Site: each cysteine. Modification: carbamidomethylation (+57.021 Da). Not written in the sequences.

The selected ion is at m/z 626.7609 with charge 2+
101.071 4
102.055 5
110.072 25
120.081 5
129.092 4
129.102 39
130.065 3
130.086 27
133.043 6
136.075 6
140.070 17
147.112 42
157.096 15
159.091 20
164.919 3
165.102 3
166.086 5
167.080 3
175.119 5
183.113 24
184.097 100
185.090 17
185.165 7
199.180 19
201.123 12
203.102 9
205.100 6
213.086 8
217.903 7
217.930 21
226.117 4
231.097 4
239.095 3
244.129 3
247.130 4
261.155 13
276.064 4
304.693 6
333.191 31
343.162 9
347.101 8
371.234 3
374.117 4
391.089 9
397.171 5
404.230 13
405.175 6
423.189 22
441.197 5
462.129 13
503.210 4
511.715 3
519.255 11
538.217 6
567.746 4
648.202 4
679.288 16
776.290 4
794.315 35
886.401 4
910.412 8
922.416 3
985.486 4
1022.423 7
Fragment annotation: 147.11: y1 +K, 333.19: y2 +W, 404.23: y3 +A, 519.26: y4 +D, 679.29: y5 +C, 794.32: y6 +D, 1022.42: y7 +K[Succinyl], 511.72: y7 2+, 231.10: b2 +ET, 129.10: y1-H2O, 130.09: y1-NH3, 213.09: b2-H2O, 441.20: b3-H2O, 102.06: a1, 203.10: a2, 347.10: int. CDA, 391.09: int. DCD, 462.13: int. DCDA, 133.04: imm(C(cam)), 159.09: imm(W)
Proposed sequence: ETK[Succinyl]DCDAWK
How sure: 0.99
Other candidates: none found
Modified residues: succinylation on K3
Chemical formula: C52H77N13O21S
Calculated mass: 1251.5078 Da
Mass error: -0.4 ppm
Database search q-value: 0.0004
Source protein: Ornithine aminotransferase, mitochondrial (Oat, P29758)

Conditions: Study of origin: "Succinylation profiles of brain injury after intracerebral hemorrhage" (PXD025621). The sample analysed here came from Mus musculus. Conditions of this sample: strain: C57BL/6; material: brain tissue; treatment: sham (saline injection); time: 3 days after surgery; extract: succinyllysine-enriched peptides. The enzyme used for digestion was trypsin. Acquired on Q Exactive HF with HCD.